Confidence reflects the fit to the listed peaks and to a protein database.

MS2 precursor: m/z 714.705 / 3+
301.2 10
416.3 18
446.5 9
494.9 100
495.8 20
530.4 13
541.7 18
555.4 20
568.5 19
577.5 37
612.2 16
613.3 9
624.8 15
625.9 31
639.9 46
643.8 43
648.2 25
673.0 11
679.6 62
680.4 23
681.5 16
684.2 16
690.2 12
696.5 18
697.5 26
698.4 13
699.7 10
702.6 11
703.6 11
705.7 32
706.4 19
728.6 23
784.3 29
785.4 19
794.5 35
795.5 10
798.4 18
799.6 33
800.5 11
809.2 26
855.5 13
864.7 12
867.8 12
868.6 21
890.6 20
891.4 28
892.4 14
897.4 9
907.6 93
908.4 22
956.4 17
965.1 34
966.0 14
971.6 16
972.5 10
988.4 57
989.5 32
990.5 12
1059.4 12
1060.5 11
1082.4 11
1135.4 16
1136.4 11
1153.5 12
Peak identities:
  555.4 y5+
  612.2 y6+
  798.4 y7+
  799.6 y14++
  907.6 y16++
  416.3 b5+
  891.4 b9+
  988.4 b10+
  494.9 b10++
  673.0 b13++
  794.5 b15++
  892.4 b9+ M+1
  989.5 b10+ M+1
Proposed sequence: TGGISEAM(+15.99)KPNIEWGPALVR
Certainty: highly likely, 90%
Other possibilities: none close
Molecular formula: C94H152N26O29S
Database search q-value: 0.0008

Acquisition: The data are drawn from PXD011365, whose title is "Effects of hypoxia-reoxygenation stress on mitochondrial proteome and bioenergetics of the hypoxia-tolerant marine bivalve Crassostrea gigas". Material from Magallana gigas was analysed. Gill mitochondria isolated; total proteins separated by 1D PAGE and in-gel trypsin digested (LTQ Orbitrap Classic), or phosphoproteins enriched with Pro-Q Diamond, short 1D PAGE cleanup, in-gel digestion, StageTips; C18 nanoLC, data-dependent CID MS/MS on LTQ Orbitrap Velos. Proteins were proteolysed with trypsin. Expect fragment mass errors of up to 0.5 m/z.